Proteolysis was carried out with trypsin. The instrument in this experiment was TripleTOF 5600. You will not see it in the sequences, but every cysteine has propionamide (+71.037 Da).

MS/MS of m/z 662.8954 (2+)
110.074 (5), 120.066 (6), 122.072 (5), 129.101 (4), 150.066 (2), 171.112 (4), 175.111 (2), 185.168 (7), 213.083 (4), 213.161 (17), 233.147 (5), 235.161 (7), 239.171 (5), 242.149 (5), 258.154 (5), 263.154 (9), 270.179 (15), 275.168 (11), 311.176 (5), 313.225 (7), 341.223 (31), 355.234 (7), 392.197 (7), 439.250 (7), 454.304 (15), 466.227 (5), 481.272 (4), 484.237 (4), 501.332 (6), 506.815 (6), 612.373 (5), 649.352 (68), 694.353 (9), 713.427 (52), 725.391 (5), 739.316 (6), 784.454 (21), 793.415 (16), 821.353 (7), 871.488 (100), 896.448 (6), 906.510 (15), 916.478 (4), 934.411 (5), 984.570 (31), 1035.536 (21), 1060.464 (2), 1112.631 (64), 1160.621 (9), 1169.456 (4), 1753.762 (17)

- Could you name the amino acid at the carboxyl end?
  That is lysine (K).

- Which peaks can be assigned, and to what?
  275.168: y2 +QK; 501.332: y4 +LI; 713.427: y6 +PD; 784.454: y7 +A; 871.488: y8 +S; 984.570: y9 +I; 1112.631: y11 +GA; 213.161: b2 +VL; 270.179: b3 +G; 341.223: b4 +A; 454.304: b5 +I; 612.373: b7 +SA; 129.101: y1-H2O; 185.168: a2; 313.225: a4; 171.112: int LG; 242.149: int IQ; 355.234: int LIQ

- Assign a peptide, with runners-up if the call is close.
  VLGAISAPDLIQK
Estimated confidence: 99%

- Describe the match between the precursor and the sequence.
  Theory gives m/z 662.8954; the error is then 0.0 ppm.

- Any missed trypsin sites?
  The peptide contains none.

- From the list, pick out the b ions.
  b2, b3, b4, b5 and b7.